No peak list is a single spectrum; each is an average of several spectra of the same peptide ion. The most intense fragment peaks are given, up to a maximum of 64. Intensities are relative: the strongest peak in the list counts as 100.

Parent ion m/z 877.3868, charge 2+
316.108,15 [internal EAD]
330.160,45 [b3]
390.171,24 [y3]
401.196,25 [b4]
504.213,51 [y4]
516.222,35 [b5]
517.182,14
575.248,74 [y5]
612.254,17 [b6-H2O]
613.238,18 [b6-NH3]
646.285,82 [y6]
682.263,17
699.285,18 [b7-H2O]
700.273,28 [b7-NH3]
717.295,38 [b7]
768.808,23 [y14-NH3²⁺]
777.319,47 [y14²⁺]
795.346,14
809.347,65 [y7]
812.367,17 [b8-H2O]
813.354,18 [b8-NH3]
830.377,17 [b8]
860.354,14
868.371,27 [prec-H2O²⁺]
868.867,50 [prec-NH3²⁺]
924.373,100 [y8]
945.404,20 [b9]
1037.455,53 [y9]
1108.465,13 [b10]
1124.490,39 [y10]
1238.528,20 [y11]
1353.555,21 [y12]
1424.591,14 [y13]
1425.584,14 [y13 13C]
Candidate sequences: {"SIEADNSLDYAANFSH": "99%"}
Elemental formula: C75H108N20O29 | Calculated monoisotopic mass: 1752.7591 Da | Bonds covered: 12 of 15

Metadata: Sample species: Zea mays. Precursors were fragmented using CID.